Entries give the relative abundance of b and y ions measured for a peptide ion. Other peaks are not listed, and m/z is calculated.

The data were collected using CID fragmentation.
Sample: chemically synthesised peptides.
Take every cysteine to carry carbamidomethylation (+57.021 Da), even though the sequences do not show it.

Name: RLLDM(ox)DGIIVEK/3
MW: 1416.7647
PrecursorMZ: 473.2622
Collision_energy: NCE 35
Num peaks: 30
147.113 100 y1
244.658 170 y4++
249.655 10 b4++
270.192 40 b2
276.155 140 y2
301.200 40 y5++
323.173 270 b5++
329.710 40 y6++
375.224 350 y3
380.687 230 b6++
383.277 260 b3
387.224 90 y7++
409.197 380 b7++
460.742 80 y8++
465.739 350 b8++
488.308 999 y4
498.303 120 b4
518.255 60 y9++
522.281 250 b9++
571.816 90 b10++
574.797 40 y10++
601.392 220 y5
631.339 20 y11++
636.337 120 b11++
645.339 80 b5
658.413 180 y6
760.366 40 b6
773.440 150 y7
817.387 140 b7
930.471 60 b8

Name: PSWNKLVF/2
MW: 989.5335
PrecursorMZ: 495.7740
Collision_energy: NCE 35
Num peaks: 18
166.086 440 y1
185.092 200 b2
265.155 240 y2
307.158 30 b5++
363.700 160 b6++
371.171 50 b3
378.239 20 y3
403.732 30 y6++
413.235 999 b7++
447.248 10 y7++
485.214 130 b4
506.334 50 y4
613.309 260 b5
620.377 120 y5
726.393 380 b6
806.456 380 y6
825.462 919 b7
893.488 210 y7

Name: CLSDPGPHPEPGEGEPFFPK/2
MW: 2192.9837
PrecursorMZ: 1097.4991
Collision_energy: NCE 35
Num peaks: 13
635.355 50 y5
782.875 10 y14++
821.419 30 y7
859.912 999 y16++
864.367 30 b8
950.462 20 y8
975.920 20 b18++
1104.536 40 y10
1330.631 90 y12
1373.579 20 b13
1559.643 30 b15
1718.817 20 y16
1950.833 40 b18

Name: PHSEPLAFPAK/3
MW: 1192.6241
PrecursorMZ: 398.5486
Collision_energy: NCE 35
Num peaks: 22
226.100 10 b4++
231.639 70 y4++
235.119 20 b2
267.158 170 y5++
274.627 210 b5++
315.203 230 y3
322.151 70 b3
323.700 20 y6++
331.169 879 b6++
366.687 739 b7++
372.226 220 y7++
440.222 180 b8++
451.194 100 b4
462.271 400 y4
488.748 10 b9++
524.267 10 b10++
533.308 999 y5
548.246 230 b5
548.793 50 y10++
646.392 30 y6
661.330 150 b6
732.367 80 b7

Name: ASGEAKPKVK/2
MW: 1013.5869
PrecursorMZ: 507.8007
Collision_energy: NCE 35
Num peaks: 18
147.113 69 y1
246.181 138 y2
335.734 103 y6++
345.140 207 b4
385.214 69 b8++
400.255 69 y7++
416.178 310 b5
428.766 999 y8++
434.748 241 b9++
471.329 792 y4
472.282 964 y9++
544.273 172 b6
599.424 310 y5
670.461 620 y6
769.420 310 b8
799.504 34 y7
856.525 207 y8
868.489 964 b9

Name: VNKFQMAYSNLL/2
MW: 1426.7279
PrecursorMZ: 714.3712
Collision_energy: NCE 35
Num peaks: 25
214.119 10 b2
245.186 50 y2
342.214 70 b3
359.229 60 y3
446.261 220 y4
489.282 90 b4
491.744 10 b8++
535.260 30 b9++
592.282 130 b10++
607.816 30 y10++
609.324 350 y5
617.341 380 b5
648.824 909 b11++
664.837 60 y11++
680.361 300 y6
748.381 390 b6
811.402 260 y7
819.418 569 b7
939.460 130 y8
982.482 999 b8
1069.514 130 b9
1086.529 140 y9
1183.556 110 b10
1214.624 80 y10
1296.641 10 b11

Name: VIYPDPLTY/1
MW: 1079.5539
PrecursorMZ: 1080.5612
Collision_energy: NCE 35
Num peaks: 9
376.223 50 b3
493.266 320 y4
588.303 60 b5
608.293 10 y5
685.356 10 b6
705.345 999 y6
798.440 230 b7
868.409 799 y7
899.487 350 b8